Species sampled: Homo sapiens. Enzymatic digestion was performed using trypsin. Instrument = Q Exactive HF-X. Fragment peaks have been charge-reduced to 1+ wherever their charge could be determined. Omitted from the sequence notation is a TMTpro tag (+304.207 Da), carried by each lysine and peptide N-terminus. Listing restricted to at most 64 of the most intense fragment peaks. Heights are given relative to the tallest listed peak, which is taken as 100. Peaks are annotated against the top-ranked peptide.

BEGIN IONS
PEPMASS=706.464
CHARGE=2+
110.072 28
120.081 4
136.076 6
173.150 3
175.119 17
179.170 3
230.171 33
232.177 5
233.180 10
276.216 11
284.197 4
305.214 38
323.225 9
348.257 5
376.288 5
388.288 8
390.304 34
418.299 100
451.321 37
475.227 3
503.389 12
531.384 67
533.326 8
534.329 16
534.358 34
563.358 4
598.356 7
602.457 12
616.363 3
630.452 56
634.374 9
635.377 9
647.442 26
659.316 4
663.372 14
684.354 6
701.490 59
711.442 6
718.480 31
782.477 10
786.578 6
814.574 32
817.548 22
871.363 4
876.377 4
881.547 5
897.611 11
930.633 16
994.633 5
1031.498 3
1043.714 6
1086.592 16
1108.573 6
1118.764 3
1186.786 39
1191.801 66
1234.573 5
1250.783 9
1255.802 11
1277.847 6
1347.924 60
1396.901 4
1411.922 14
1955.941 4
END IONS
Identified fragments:
y1 +K 451.32
y2 +M[Oxidation] 598.36
y3 +L 711.44
y4 +A 782.48
y5 +V 881.55
y6 +I 994.63
b1 +L 418.30
b2 +I 531.38
b3 +V 630.45
b4 +A 701.49
b5 +L 814.57
y2-CH4SO 534.36
y3-CH4SO 647.44
y4-CH4SO 718.48
y5-CH4SO 817.55
y6-CH4SO 930.63
b6-CH4SO 897.61
a1 390.30
a2 503.39
a3 602.46
a5 786.58
prec 1411.92
int(IVA) 284.20
tag ion 305.21
Proposed sequence: LIVALM[Oxidation]K (0.90); else ILVAIM[Oxidation]K (0.05)
These differ only by I and L, which have the same mass.
Modified residues: oxidation on M6 | Monoisotopic mass: 1410.9129 Da | Matched intensity: 58% | Backbone bonds with an ion: 6 of 6 | Order not shown by the fragments: none